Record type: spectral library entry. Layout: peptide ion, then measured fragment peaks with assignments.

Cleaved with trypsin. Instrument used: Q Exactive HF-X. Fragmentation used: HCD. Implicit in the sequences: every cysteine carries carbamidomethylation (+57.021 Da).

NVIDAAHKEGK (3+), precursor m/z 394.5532
mz 110.073 abund 8 (Imm-H); mz 127.089 abund 15; mz 129.104 abund 16 (y1-H2O); mz 130.088 abund 4 (y1-NH3); mz 141.104 abund 16; mz 147.115 abund 4 (y1);
mz 152.073 abund 4; mz 159.079 abund 4 (internal DA-CO); mz 168.140 abund 2; mz 169.100 abund 18; mz 183.116 abund 3; mz 185.167 abund 6;
mz 186.107 abund 2; mz 186.126 abund 100 (a2); mz 187.074 abund 6 (internal DA); mz 197.095 abund 2 (b2-NH3); mz 201.126 abund 8 (internal ID-CO); mz 204.137 abund 16 (y2);
mz 214.122 abund 17 (b2); mz 229.121 abund 16 (internal ID); mz 265.158 abund 12; mz 266.165 abund 6 (internal HK); mz 290.668 abund 3 (y5-H2O^2+); mz 293.154 abund 6;
mz 299.674 abund 7 (y5^2+); mz 300.158 abund 7 (internal IDA); mz 300.927 abund 4; mz 315.172 abund 3 (y3-H2O); mz 323.515 abund 3 (y9^3+); mz 326.187 abund 3 (y6-H2O^2+);
mz 333.181 abund 7 (y3); mz 335.192 abund 10 (y6^2+); mz 359.867 abund 6; mz 361.705 abund 5 (y7-H2O^2+); mz 363.193 abund 2; mz 369.198 abund 11;
mz 370.711 abund 26 (y7^2+); mz 377.200 abund 7; mz 383.202 abund 23; mz 419.096 abund 2; mz 419.220 abund 14 (y8-H2O^2+); mz 428.226 abund 57 (y8^2+);
mz 443.269 abund 4 (y4-H2O); mz 461.278 abund 10 (y4); mz 475.763 abund 11 (y9-H2O^2+); mz 484.769 abund 59 (y9^2+); mz 489.759 abund 4 (b9^2+); mz 508.257 abund 2;
mz 523.270 abund 4; mz 534.304 abund 3 (y10^2+); mz 539.299 abund 4; mz 580.329 abund 4 (y5-H2O); mz 598.339 abund 15 (y5); mz 651.368 abund 2 (y6-H2O);
mz 652.310 abund 4; mz 669.378 abund 9 (y6); mz 722.401 abund 2 (y7-H2O); mz 727.346 abund 4; mz 740.414 abund 10 (y7); mz 747.394 abund 2;
mz 765.401 abund 3; mz 837.433 abund 4 (y8-H2O); mz 840.430 abund 2; mz 855.443 abund 20 (y8)
Confidence in the match: 99%

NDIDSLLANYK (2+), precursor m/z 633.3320
mz 102.057 abund 9; mz 104.055 abund 11; mz 110.073 abund 16; mz 120.083 abund 39; mz 129.104 abund 36 (y1-H2O); mz 130.088 abund 14 (y1-NH3);
mz 134.995 abund 7; mz 136.064 abund 9; mz 136.078 abund 26 (Imm-Y); mz 147.115 abund 26 (y1); mz 157.136 abund 7; mz 159.094 abund 14;
mz 169.136 abund 10; mz 173.131 abund 12 (internal SL-CO); mz 175.121 abund 12; mz 184.074 abund 17; mz 185.059 abund 10; mz 197.131 abund 12;
mz 199.184 abund 10; mz 201.126 abund 27 (internal SL); mz 202.085 abund 35 (a2); mz 215.142 abund 7; mz 217.137 abund 7; mz 228.138 abund 7;
mz 229.121 abund 13 (internal DI); mz 230.081 abund 100 (b2); mz 233.168 abund 23; mz 234.147 abund 18; mz 244.134 abund 8; mz 250.121 abund 9;
mz 251.126 abund 15; mz 260.200 abund 7; mz 261.161 abund 10; mz 298.145 abund 14 (internal IDS-H2O); mz 300.937 abund 18; mz 310.180 abund 13 (y2);
mz 315.171 abund 7 (a3); mz 316.155 abund 8 (internal IDS); mz 326.139 abund 8 (b3-NH3); mz 338.187 abund 13; mz 343.166 abund 35 (b3); mz 378.136 abund 7;
mz 420.232 abund 27; mz 424.225 abund 25 (y3); mz 429.237 abund 7; mz 449.218 abund 9; mz 495.264 abund 34 (y4); mz 608.351 abund 27 (y5);
mz 616.318 abund 8; mz 701.334 abund 12; mz 702.337 abund 13; mz 721.436 abund 13 (y6); mz 746.404 abund 9; mz 762.860 abund 7;
mz 775.445 abund 10; mz 793.401 abund 8; mz 808.468 abund 25 (y7); mz 815.423 abund 10; mz 864.441 abund 8; mz 923.497 abund 70 (y8);
mz 1003.550 abund 8; mz 1004.557 abund 18; mz 1036.582 abund 24 (y9); mz 1151.610 abund 7 (y10)
Confidence in the match: 99%